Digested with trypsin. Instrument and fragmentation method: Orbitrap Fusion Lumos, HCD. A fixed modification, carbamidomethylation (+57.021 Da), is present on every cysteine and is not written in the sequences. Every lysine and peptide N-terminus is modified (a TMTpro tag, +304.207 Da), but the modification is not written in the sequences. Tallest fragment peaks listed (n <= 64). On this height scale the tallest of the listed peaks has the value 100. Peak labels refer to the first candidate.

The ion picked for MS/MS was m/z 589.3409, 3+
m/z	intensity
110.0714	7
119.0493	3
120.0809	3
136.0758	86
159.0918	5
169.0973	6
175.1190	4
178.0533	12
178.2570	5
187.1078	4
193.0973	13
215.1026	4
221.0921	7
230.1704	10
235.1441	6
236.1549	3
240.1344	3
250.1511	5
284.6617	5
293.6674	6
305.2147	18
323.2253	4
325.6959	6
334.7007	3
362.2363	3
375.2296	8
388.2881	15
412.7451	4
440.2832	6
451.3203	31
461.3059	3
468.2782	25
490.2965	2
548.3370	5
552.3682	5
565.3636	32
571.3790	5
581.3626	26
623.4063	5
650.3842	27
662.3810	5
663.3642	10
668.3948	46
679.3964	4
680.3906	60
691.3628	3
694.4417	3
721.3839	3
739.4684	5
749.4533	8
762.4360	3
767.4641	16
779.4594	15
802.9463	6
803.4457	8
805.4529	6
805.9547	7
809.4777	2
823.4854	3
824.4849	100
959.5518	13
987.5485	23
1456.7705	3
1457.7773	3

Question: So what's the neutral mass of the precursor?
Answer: Mass (neutral) 1765.001 Da, computed as (m/z − 1.00728) × 3.

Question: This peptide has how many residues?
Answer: It has 10 residues.

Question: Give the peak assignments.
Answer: {"y1 +K": 451.3203, "y2 +N": 565.3636, "y3 +D": 680.3906, "y4 +V": 779.4594, "b1 +Y": 468.2782, "b2 +I": 581.3626, "b3 +S": 668.3948, "b4 +V": 767.4641, "b5 +G": 824.4849, "b6 +Y": 987.5485, "y2-NH3": 548.3370, "y3-H2O": 662.3810, "y3-NH3": 663.3642, "y4-NH3": 762.4360, "b3-H2O": 650.3842, "b4-H2O": 749.4533, "a1": 440.2832, "a4": 739.4684, "a6": 959.5518, "internal-SV-H2O": 169.0973, "internal-SV": 187.1078, "internal-GY-CO": 193.0973, "internal-VD": 215.1026, "internal-GY": 221.0921, "Imm-Y": 136.0758, "cleaved tag": 305.2147}

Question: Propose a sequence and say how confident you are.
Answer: YISVGYVDNK, 0.99

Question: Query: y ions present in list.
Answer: y1, y2, y3 and y4.